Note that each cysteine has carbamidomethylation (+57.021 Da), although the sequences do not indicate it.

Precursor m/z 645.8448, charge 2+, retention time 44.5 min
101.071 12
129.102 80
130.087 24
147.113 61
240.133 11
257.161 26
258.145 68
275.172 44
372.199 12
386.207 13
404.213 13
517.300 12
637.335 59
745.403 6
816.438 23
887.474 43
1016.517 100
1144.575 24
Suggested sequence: ASGRPLYAAEQK (confidence 0.98)
PTMs: none | Molecular formula: C56H91N17O18 | Monoisotopic mass: 1289.6728 Da | Mass error: +1.7 ppm | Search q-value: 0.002 | Protein's organism: Pseudomonas putida | Stretches of unproven order: A1-R4, P5-Y7
Fragment assignments:
1016.52: b10
129.10: y1-H2O
258.15: y2-NH3
147.11: y1
637.34: precursor-NH3²⁺
275.17: y2
887.47: b9
257.16: y2-H2O
1144.58: b11
130.09: y1-NH3
816.44: b8
386.21: y3-H2O
404.21: y3
101.07: Q immonium
372.20: b4
745.40: b7

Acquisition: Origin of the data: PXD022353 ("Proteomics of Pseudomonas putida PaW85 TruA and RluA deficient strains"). organism=Pseudomonas putida KT2440. Sample conditions: strain: PaW85 (KT2440 isogenic); material: whole cells; genotype: wild type; medium: M9 glucose + casamino acids; time: mid-log phase. For digestion, trypsin was used. Instrument used: LTQ Orbitrap XL.